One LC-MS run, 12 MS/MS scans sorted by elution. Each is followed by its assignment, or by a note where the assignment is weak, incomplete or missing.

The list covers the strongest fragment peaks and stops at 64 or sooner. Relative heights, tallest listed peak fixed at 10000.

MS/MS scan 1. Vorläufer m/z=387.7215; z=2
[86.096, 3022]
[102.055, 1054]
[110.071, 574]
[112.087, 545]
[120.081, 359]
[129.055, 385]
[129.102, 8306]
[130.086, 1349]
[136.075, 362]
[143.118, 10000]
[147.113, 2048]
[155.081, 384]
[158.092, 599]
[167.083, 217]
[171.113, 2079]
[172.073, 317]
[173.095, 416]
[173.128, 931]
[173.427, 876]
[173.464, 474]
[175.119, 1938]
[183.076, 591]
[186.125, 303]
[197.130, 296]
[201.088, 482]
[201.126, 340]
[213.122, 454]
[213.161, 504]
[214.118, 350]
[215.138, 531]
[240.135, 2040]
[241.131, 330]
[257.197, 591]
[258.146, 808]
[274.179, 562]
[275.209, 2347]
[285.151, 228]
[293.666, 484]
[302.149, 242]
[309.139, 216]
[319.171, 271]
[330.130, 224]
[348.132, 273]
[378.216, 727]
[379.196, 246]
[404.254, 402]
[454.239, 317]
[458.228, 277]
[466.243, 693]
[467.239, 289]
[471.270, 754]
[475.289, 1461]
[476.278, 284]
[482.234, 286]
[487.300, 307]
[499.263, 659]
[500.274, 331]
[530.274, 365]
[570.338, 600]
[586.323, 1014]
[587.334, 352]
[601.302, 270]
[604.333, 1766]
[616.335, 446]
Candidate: GLEAEKK (0.85) or none of these (0.15)
Peaks accounted for:
m/z 86.096: immonium L/I
m/z 102.055: immonium E
m/z 129.102: y1-H2O
m/z 130.086: y1-NH3
m/z 143.118: a2
m/z 147.113: y1
m/z 171.113: b2
m/z 183.076: int EA-H2O
m/z 201.088: int EA
m/z 240.135: int EK-H2O
m/z 257.197: y2-H2O
m/z 258.146: int EK
m/z 275.209: y2
m/z 293.666: y5-H2O++
m/z 330.130: int EAE
m/z 404.254: y3
m/z 458.228: int EAEK
m/z 475.289: y4
m/z 586.323: y5-H2O
m/z 604.333: y5

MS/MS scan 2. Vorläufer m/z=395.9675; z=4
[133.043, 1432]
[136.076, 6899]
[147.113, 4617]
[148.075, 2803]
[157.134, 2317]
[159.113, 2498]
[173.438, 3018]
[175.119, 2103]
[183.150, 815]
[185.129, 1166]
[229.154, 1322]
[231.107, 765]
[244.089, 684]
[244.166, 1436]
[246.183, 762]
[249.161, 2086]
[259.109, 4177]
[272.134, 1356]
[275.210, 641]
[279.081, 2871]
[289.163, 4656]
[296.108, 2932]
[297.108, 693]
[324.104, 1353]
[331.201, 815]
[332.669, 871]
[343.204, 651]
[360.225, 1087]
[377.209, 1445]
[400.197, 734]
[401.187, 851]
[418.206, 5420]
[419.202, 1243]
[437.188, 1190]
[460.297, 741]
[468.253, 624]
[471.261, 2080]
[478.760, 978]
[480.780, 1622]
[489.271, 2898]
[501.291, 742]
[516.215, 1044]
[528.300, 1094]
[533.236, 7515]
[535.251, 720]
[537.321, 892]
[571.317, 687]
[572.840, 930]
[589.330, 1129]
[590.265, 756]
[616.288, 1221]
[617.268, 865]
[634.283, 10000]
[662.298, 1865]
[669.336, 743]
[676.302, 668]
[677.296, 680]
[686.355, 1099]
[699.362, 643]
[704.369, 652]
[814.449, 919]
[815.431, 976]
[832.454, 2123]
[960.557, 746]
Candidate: none found

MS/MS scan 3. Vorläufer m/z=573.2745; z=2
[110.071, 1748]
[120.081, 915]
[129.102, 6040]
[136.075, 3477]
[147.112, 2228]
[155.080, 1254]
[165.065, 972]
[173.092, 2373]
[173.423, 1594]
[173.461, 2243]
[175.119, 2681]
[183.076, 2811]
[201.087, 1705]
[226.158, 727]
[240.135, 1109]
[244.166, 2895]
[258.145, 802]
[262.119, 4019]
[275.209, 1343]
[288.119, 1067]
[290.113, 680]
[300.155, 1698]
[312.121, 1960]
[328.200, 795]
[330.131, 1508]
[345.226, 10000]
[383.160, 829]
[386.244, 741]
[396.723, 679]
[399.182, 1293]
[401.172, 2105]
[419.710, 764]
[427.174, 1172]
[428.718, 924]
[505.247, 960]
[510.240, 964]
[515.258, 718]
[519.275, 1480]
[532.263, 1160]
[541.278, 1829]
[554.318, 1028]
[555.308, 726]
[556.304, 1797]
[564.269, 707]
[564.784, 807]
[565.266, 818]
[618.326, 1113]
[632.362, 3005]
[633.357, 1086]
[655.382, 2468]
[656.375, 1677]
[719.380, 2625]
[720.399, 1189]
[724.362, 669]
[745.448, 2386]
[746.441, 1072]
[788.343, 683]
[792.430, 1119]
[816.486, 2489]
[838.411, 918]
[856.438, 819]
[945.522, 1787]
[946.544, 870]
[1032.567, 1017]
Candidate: no reliable match

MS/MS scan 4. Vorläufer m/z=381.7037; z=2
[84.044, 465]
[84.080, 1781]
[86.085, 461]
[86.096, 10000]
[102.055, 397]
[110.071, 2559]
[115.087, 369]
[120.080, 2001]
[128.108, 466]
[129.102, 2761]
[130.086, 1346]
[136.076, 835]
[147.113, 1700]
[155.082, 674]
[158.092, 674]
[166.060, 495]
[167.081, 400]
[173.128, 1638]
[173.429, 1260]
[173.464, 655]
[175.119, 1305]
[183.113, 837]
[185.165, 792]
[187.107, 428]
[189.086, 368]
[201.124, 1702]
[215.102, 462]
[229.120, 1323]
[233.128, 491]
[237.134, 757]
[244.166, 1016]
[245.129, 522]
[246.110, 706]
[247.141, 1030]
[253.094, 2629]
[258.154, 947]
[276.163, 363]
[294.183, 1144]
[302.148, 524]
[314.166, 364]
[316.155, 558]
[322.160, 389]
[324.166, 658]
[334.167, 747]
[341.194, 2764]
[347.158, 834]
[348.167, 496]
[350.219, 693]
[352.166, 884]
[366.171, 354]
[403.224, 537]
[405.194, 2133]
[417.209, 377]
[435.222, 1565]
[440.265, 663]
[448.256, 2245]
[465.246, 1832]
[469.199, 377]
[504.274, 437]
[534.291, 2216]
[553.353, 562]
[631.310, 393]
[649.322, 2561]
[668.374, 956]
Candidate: IDSVNSK (0.30) or none of these (0.70)
Peaks accounted for:
m/z 84.080: immonium K-NH3
m/z 86.096: immonium L/I
m/z 129.102: y1-H2O
m/z 130.086: y1-NH3
m/z 147.113: y1
m/z 201.124: a2
m/z 229.120: b2
m/z 316.155: b3
m/z 534.291: y5
m/z 631.310: y6-H2O
m/z 649.322: y6

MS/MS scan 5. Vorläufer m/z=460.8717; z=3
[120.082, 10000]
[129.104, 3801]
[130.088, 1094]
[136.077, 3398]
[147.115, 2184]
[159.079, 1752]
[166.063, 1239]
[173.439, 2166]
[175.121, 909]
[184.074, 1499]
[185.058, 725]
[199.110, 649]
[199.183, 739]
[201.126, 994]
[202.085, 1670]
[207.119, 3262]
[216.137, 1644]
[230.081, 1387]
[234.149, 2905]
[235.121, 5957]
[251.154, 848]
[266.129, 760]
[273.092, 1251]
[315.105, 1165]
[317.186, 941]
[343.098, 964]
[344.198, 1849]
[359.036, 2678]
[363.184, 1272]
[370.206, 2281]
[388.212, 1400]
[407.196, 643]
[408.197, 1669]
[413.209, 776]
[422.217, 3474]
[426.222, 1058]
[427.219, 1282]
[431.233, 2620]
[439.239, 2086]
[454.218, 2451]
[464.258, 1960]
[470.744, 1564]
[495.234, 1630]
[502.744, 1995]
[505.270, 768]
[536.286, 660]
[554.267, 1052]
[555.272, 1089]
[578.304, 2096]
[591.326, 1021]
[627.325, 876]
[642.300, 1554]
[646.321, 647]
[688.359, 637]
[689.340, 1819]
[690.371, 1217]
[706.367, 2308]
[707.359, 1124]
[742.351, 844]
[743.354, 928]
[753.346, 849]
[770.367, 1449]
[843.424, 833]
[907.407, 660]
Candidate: NDFPHQFSGGM(+15.99)K (0.95)
Peaks accounted for:
m/z 120.082: immonium F
m/z 129.104: y1-H2O
m/z 130.088: y1-NH3
m/z 147.115: y1
m/z 202.085: a2
m/z 230.081: b2
m/z 344.198: y4-CH4SO
m/z 363.184: int PHQ
m/z 408.197: y4
m/z 422.217: y8-CH4SO++
m/z 431.233: y5-CH4SO
m/z 454.218: y8++
m/z 470.744: y9-CH4SO++
m/z 495.234: y5
m/z 502.744: y9++
m/z 578.304: y6-CH4SO
m/z 642.300: y6
m/z 706.367: y7-CH4SO
m/z 753.346: y7-NH3
m/z 770.367: y7
m/z 843.424: y8-CH4SO

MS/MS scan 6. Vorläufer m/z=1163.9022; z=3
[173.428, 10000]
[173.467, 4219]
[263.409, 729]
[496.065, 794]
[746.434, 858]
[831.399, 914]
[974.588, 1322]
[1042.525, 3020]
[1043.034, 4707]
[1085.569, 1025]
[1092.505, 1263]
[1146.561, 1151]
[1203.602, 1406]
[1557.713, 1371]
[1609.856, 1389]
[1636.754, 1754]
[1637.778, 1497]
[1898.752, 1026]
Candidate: unidentified

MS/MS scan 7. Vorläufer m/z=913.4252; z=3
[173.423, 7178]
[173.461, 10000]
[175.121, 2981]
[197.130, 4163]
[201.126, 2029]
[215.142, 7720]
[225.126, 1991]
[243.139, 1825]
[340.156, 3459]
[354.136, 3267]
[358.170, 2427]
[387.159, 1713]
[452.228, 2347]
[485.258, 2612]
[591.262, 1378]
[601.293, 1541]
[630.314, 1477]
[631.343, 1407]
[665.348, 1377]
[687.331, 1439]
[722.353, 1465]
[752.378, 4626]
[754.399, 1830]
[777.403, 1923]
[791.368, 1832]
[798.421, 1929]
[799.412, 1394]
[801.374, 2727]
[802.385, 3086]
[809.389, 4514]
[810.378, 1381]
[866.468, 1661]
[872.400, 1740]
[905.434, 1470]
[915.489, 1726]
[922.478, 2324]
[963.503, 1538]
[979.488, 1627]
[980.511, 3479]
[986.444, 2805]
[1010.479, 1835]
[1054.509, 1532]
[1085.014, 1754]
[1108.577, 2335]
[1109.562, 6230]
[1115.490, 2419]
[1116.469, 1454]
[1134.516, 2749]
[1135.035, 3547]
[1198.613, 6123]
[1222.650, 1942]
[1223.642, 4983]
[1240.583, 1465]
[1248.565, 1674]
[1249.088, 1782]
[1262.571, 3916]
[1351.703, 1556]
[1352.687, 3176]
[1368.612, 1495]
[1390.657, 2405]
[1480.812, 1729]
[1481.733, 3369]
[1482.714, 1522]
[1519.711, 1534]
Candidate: EIDITFNEEKEKFENANSDFYR (0.90)
Peaks accounted for:
m/z 175.121: y1
m/z 215.142: a2
m/z 225.126: b2-H2O
m/z 243.139: b2
m/z 340.156: b3-H2O
m/z 485.258: y3
m/z 601.293: b10-H2O++
m/z 872.400: y7
m/z 986.444: y8
m/z 1115.490: y9
m/z 1390.657: y11
m/z 1519.711: y12

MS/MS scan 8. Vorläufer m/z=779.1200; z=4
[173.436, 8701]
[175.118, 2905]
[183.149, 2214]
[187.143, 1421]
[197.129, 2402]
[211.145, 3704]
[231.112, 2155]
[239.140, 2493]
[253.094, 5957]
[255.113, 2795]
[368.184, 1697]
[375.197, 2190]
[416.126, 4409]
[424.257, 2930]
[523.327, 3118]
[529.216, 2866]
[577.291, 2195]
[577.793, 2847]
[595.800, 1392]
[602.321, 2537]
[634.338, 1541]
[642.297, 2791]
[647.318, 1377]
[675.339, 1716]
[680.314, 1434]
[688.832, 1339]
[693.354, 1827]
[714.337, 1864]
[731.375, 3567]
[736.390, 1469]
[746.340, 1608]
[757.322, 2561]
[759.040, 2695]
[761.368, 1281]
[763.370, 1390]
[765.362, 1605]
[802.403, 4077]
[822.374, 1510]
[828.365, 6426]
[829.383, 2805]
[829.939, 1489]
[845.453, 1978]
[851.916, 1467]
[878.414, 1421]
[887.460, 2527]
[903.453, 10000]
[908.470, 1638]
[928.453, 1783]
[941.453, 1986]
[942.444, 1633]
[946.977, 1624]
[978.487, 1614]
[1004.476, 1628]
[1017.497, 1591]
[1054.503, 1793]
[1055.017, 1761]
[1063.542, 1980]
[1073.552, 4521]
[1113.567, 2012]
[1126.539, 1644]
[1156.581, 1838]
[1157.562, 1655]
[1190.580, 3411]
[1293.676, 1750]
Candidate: no confident match

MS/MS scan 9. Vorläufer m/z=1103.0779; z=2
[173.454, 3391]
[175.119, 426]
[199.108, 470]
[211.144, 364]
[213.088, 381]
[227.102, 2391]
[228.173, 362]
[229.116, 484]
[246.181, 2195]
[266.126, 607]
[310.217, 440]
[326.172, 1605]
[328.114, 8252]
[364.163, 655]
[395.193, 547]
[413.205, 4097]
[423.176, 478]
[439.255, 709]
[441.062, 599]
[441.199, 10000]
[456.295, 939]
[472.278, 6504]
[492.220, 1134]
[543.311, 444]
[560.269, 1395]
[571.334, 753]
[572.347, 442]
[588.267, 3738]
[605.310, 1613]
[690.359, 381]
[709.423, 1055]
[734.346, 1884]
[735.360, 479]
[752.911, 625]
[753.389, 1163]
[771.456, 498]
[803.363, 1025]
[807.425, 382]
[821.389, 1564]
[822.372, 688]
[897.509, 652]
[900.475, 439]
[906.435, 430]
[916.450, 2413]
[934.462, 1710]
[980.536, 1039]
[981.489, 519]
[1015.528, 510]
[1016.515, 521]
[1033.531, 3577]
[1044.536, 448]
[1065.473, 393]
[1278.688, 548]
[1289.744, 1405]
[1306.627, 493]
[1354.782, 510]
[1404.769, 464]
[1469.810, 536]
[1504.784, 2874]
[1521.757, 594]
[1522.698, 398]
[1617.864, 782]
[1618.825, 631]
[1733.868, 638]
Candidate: unassigned

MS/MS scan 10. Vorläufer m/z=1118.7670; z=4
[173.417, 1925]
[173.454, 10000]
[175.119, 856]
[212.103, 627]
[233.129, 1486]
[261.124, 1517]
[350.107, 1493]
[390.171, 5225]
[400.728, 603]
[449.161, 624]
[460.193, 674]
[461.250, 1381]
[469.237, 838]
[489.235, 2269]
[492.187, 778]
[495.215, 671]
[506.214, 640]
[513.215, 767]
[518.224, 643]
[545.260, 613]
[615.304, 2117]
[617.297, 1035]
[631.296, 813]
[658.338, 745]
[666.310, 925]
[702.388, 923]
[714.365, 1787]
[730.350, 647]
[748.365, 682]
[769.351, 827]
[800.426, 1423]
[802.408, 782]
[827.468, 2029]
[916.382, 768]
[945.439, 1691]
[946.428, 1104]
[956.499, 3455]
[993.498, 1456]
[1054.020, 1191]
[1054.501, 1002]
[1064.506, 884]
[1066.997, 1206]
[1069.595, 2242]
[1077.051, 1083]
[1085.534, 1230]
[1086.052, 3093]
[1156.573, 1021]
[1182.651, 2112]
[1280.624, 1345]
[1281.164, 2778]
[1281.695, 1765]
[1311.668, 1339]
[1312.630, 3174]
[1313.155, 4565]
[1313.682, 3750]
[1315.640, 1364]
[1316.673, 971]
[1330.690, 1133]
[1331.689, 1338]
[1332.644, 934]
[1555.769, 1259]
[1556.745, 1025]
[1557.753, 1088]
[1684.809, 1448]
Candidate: no reliable match

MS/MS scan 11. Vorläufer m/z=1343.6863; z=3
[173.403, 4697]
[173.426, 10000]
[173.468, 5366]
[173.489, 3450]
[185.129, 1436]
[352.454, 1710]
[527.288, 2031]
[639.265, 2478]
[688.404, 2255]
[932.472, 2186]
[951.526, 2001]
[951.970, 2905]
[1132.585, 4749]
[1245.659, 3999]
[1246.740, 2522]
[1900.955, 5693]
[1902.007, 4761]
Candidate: LALDNPDGEIKDGM(+15.99)FGNVIIPVGESSVLSIEDEAIVTR (0.60) or none of these (0.40)
Peaks accounted for:
m/z 185.129: b2
m/z 527.288: b5
m/z 688.404: y6
m/z 932.472: y8
m/z 1132.585: y10
m/z 1245.659: y11
m/z 1900.955: y18

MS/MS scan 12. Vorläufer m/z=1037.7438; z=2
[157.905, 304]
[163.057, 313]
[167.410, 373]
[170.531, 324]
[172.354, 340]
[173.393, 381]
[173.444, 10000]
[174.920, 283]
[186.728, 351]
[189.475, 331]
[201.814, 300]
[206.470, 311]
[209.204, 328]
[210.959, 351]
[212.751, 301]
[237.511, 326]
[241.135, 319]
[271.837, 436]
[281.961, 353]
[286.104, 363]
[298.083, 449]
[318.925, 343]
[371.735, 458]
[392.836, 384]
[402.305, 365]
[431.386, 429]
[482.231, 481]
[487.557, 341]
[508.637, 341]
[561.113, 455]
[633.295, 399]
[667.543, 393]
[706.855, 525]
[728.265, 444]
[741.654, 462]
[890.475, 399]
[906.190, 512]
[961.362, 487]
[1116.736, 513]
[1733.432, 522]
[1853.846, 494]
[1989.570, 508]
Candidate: no confident match

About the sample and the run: Organism: Fusobacterium nucleatum subsp. nucleatum ATCC 23726. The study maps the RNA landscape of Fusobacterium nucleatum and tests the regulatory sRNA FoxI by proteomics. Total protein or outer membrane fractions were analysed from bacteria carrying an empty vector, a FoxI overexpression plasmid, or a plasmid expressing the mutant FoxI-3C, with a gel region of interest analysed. Conditions of this sample: strain: ATCC 23726. Digestion of the proteins employed trypsin. The instrument in this experiment was Orbitrap Fusion; ions were fragmented by HCD.